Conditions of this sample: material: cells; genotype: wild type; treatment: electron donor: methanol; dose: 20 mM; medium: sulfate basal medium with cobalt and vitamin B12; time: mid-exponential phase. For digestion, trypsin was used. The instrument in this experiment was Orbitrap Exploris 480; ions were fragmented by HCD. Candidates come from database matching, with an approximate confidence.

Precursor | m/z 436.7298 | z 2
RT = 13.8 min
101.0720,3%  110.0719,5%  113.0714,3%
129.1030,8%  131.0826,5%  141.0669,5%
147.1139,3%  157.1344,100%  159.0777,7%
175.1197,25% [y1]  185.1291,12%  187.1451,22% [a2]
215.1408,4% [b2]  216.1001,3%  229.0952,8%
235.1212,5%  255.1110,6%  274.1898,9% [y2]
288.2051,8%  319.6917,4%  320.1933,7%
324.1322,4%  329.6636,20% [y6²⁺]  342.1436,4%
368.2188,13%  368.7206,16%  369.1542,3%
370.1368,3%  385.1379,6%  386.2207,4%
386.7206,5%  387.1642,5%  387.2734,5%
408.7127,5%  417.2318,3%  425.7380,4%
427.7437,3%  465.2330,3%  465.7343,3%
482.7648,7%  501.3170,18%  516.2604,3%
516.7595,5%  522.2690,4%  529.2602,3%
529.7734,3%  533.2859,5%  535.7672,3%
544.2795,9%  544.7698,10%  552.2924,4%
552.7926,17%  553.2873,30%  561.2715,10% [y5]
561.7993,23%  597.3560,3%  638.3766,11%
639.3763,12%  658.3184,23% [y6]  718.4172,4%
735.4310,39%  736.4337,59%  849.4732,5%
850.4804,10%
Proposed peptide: TLPGDDVR
P(correct): 0.85
Chemical formula: C36H61N11O14; Calculated monoisotopic mass: 871.4399 Da; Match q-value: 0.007; Residues the ladder does not order: T1-L2, G4-D6
Likely co-fragmented peptide: AIGTNNPHNVLR, 3+, precursor 435.91. Ions: 185.1291 (b2), 288.2051 (y2), 387.2734 (y3), 501.3170 (y4), 638.3766 (y5), 735.4310 (y6), 849.4732 (y7)